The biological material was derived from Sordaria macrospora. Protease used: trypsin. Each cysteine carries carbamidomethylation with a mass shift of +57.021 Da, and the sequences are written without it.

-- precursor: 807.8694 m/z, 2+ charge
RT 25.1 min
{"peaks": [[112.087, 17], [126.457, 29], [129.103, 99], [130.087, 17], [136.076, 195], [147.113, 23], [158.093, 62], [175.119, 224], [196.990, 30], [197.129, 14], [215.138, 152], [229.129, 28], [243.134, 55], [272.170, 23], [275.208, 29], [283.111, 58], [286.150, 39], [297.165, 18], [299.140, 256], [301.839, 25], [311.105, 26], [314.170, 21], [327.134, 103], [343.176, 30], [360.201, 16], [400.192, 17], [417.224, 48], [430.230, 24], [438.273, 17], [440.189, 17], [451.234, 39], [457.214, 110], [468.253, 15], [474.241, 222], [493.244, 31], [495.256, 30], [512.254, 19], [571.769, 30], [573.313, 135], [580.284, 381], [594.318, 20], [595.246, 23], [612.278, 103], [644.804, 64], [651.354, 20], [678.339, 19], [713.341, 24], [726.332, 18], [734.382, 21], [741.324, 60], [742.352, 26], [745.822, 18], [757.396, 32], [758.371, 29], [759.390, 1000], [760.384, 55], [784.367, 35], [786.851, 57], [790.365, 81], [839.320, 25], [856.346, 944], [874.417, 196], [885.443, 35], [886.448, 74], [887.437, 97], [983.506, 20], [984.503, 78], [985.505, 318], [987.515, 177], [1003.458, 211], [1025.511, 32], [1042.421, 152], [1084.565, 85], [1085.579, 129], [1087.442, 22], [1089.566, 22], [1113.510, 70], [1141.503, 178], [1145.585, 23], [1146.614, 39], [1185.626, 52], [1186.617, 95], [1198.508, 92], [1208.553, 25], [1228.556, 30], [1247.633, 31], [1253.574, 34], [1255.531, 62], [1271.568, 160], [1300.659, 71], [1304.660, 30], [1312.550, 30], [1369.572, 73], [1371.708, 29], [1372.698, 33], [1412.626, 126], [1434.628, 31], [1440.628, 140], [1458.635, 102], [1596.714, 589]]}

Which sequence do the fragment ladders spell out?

Given a precursor m/z of 807.8694 and a charge of 2+, the neutral mass equals 1613.724 Da.

y series, C-terminal end first, starting from the mass of water plus a proton (19.018):
y1 175.119: +156.101 = R
y? 360.201: +185.082 = a gap (could be A + N, or G + Q, in either order)
y? 417.224: +57.023 = G
y? 474.241: +57.017 = G
y? 573.313: +99.072 = V
y? 759.390: +186.077 = W
y? 874.417: +115.027 = D
y? 1003.458: +129.041 = E
Last y -> MH+ (whole peptide): 611.27 = a gap that this step does not resolve

b series, N-terminal end first, starting from the mass of a proton (1.007):
b2 327.134: +326.127 = tentatively Y + Y
b4 612.278: +285.144 = a gap (could be E + R, or V + W, in either order)
b5 741.324: +129.046 = E
b6 856.346: +115.022 = D
b7 1042.421: +186.075 = W
b8 1141.503: +99.082 = V
b9 1198.508: +57.005 = G
b10 1255.531: +57.023 = G
b11 1312.550: +57.019 = G
b12 1369.572: +57.022 = G
b13 1440.628: +71.056 = A
What remains between the final b ion and the whole peptide (MH+, less water)? 156.09 = R

The steps fix (326.127 Da)(285.144 Da)EDWVGGGGAR, where a mass stands for residues that they leave open.

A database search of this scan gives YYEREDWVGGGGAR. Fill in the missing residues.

The gap of 326.127 is YY, calculated 326.127.
The gap of 285.144 is ER, calculated 285.144.
Calculated mass 1613.722 Da; observed 1613.724 Da.

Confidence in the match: confident
Explained peaks: imm(R-NH3) at 112.09; imm(Y) at 136.08; y1-NH3 at 158.09; y1 at 175.12; y2-NH3 at 229.13; y3-NH3 at 286.15; a2 at 299.14; b2 at 327.13; y4-NH3 at 343.18; y4 at 360.20; y5-NH3 at 400.19; y5 at 417.22; y6-NH3 at 457.21; y6 at 474.24; y11-NH3 2+ at 571.77; y7 at 573.31; y11 2+ at 580.28; b4-NH3 at 595.25; b4 at 612.28; y12 2+ at 644.80; y13 2+ at 726.33; b5 at 741.32; y8-NH3 at 742.35; y8 at 759.39; b6-NH3 at 839.32; b6 at 856.35; y9 at 874.42; y10 at 1003.46; b7 at 1042.42; b8 at 1141.50; b9 at 1198.51; b10 at 1255.53; y12-NH3 at 1271.57; b11 at 1312.55; b12 at 1369.57; a13 at 1412.63; y13-NH3 at 1434.63; b13 at 1440.63